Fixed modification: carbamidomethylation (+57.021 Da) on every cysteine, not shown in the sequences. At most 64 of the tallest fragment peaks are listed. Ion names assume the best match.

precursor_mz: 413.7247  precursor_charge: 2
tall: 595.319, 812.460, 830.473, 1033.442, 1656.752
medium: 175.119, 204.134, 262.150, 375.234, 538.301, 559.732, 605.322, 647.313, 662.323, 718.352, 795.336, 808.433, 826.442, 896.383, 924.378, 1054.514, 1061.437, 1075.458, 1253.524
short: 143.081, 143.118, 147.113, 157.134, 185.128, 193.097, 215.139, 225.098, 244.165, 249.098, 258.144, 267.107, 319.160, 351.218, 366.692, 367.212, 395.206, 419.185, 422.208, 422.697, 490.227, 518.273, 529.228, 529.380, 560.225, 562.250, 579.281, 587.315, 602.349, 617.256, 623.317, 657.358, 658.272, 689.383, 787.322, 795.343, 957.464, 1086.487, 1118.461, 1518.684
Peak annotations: 147.113 [y1]; 204.134 [y2]; 319.160 [y3]; 267.107 [b2]; 395.206 [b3]; 623.317 [b5]; 249.098 [b2-H2O]; 662.323 [b6-H2O]; 367.212 [a3]; 595.319 [a5]; 826.442 [precursor]
Best match: EHKLDGK
ID confidence: 85%
Modified residues: none | Molecular formula: C35H59N11O12 | Theoretical neutral mass: 825.4345 Da | Source protein: Heterogeneous nuclear ribonucleoprotein D-like (HNRNPDL, O14979) | Protein positions: 210-216 | Species: Homo sapiens | Residues whose order the peaks leave open: E1-H2

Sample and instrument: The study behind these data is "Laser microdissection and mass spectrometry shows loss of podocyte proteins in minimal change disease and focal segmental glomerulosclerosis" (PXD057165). Sample origin: Homo sapiens. Conditions of this sample: material: kidney glomeruli (laser-microdissected, FFPE biopsy); clinical group: membranous nephropathy. The protease here was trypsin. The measurements were made on Q Exactive.